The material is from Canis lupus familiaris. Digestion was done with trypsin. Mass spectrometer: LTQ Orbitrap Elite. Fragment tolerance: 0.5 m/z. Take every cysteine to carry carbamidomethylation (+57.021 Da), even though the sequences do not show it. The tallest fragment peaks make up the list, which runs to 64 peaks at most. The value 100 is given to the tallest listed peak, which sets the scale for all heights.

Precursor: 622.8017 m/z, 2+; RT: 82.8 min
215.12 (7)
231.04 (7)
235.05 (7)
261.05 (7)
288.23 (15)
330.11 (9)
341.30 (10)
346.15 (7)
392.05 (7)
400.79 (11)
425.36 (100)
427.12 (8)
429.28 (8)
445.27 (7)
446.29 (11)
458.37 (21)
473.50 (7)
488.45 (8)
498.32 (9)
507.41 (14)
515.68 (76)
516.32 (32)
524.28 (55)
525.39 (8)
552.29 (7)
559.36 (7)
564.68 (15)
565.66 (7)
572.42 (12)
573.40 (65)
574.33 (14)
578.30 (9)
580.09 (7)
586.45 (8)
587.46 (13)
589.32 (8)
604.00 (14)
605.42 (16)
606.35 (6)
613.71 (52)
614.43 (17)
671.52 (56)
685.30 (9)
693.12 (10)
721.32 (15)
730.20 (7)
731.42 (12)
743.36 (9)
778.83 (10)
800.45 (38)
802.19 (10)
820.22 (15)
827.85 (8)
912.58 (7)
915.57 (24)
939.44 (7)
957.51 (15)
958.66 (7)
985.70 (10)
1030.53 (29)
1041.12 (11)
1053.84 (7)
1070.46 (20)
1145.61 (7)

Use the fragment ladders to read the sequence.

Since the precursor at m/z 622.8017 has charge 2+, its neutral mass is 1243.589 Da.

Beginning at water plus a proton (19.018), read the y ions from the C-terminus:
y2 288.23: +269.21 = a gap consistent with L/I + R
y3 425.36: +137.13 = H
y4 524.28: +98.92 = V
y5 671.52: +147.24 = F
y6 800.45: +128.93 = E
y7 915.57: +115.12 = D
y8 1030.53: +114.96 = D
y9 1145.61: +115.08 = D
Gap between the last y ion and the whole peptide (MH+): 98.99 = V

b series | from N-terminus | start H+ (1.007):
b2 215.12: +214.11 = a gap consistent with D + V, or L/I + T
b3 330.11: +114.99 = D
b4 445.27: +115.16 = D
b6 721.32: +276.05 = a gap consistent with E + F, or E + M(+15.99), or L/I + Y
b7 820.22: +98.90 = V
b8 957.51: +137.29 = H
b9 1070.46: +112.95 = L/I
From the final b ion to the whole peptide (MH+ minus water): 156.13 = R

Answer: the peptide is VDDDEFVHLR, with calculated mass 1243.583 Da. The steps do not tell L from I, so the letters chosen there are not shown by the ladders.

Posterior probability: 99%
Annotated peaks: 425.36: y3, 515.68: y8++, 573.40: y9++, 671.52: y5, 524.28: y4, 613.71: p-H2O++, 800.45: y6, 1030.53: y8, 915.57: y7, 458.37: y7++, 1070.46: b9, 288.23: y2, 820.22: b7, 957.51: b8, 721.32: b6, 400.79: y6++, 330.11: b3, 525.39: y4 isotope, 427.12: b4-H2O, 939.44: b8-H2O, 958.66: b8 isotope, 215.12: b2, 445.27: b4, 1145.61: y9